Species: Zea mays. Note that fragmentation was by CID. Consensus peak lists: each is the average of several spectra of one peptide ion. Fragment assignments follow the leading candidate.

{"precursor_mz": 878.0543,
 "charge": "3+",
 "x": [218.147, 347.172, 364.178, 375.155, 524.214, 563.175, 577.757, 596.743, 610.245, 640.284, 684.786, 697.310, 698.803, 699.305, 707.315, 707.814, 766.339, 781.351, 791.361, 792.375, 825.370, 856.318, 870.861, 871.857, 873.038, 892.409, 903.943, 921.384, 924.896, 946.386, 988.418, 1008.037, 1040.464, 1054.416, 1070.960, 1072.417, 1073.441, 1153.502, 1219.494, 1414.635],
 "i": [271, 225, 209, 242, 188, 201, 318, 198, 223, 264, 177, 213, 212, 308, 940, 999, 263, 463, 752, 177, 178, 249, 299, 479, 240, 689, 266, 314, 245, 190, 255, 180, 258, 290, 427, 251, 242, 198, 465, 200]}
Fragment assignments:
ion	m/z
y2 +AK	218.147
y7	791.361
y8 +T	892.409
y10 +NF	1153.502
y12^2 +PY	707.315
y15^2 +C(+57.02)QF	924.896
b3 +YTV	364.178
b5 +EF	640.284
b6 +G	697.310
b9 +SC(+57.02)Q	1072.417
b10 +F	1219.494
y12-17^2	698.803
y17-17^2	988.418
b7-18	766.339
b9-18	1054.416
int. PYN	375.155
y12-17^2 M+1	699.305
y12^2 M+1	707.814
y7 M+1	792.375
Candidate sequences: {"YTVEFGSC(+57.02)QFPYNFTGC(+57.02)QDLAK": "good, 90%"}
Formula: C118H166N28O37S2
Monoisotopic mass: 2631.1410 Da
Source protein: Photosystem I reaction center subunit N, chloroplastic (PSAN, O65107)